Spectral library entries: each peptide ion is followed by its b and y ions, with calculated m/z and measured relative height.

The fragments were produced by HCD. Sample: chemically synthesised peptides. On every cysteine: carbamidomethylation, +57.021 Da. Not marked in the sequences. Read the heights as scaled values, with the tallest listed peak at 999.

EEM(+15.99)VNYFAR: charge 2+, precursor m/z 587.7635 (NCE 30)
175.119 130 y1
246.156 190 y2
259.092 50 b2
393.224 330 y3
406.128 90 b3
458.721 60 y7^2
556.288 440 y4
670.331 999 y5
769.399 490 y6
916.435 140 y7

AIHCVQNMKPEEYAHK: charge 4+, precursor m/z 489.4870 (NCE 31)
147.113 200 y1
185.128 40 b2
259.640 110 y4^2
284.172 280 y2
322.187 210 b3
355.209 200 y3
437.209 320 y7^2
482.218 260 b4
501.256 190 y8^2
518.272 200 y4
566.776 70 y9^2
581.286 260 b5
590.940 100 y14^3
623.798 280 y10^2
647.315 150 y5
654.813 30 b11^2
687.827 30 y11^2
709.345 100 b6
719.334 30 b12^2
776.357 100 y6
817.377 30 y13^2
823.388 40 b7
873.410 999 y7
954.428 60 b8
1001.505 80 y8

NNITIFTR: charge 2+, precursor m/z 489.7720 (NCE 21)
175.119 20 y1
229.093 539 b2
276.167 50 y2
342.177 310 b3
375.729 20 y6^2
423.235 270 y3
432.751 20 y7^2
443.225 50 b4
536.319 290 y4
637.367 999 y5
750.451 370 y6
864.494 10 y7

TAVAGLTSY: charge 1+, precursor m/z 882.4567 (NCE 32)
173.092 509 b2
182.081 120 y1
269.113 300 y2
272.160 999 b3
343.198 659 b4
370.161 200 y3
400.219 450 b5
483.245 130 y4
513.303 230 b6
540.266 20 y5
611.304 40 y6
614.351 70 b7
701.383 10 b8

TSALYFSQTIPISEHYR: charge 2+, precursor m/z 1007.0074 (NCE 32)
175.119 40 y1
189.087 20 b2
260.124 220 b3
338.182 40 y2
373.208 140 b4
475.241 120 y3
536.271 60 b5
604.284 30 y4
683.340 30 b6
691.316 110 y5
804.400 30 y6
901.453 999 y7
999.478 10 b9
1014.537 160 y8
1115.584 220 y9
1243.643 130 y10
1330.675 350 y11
1477.743 240 y12
1640.807 110 y13

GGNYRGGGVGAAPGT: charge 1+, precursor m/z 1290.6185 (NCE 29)
274.140 298 y3
548.258 999 b5
605.279 193 b6
662.300 140 b7
743.368 105 y10
818.390 193 b9
875.412 193 b10
946.449 245 b11
1017.486 859 b12
1062.533 158 y12
1171.560 333 b14
1176.576 158 y13

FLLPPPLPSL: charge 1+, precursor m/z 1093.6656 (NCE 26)
316.187 30 y3
471.297 10 b4
526.324 30 y5
568.349 20 b5
623.376 140 y6
665.402 10 b6
720.429 999 y7
778.486 80 b7
833.513 60 y8
962.571 10 b9

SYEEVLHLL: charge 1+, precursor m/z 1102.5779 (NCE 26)
380.145 20 b3
382.245 549 y3
495.329 210 y4
509.188 100 b4
594.397 60 y5
608.256 180 b5
721.340 190 b6
723.440 50 y6
852.483 30 y7
858.399 799 b7
971.483 999 b8

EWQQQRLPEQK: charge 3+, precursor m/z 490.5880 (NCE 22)
147.113 20 y1
251.137 30 y4^2
275.171 50 y2
316.129 20 b2
385.730 160 y6^2
449.759 420 y7^2
485.249 40 b7^2
501.267 410 y4
513.788 999 y8^2
577.817 659 y9^2
614.351 40 y5
670.857 40 y10^2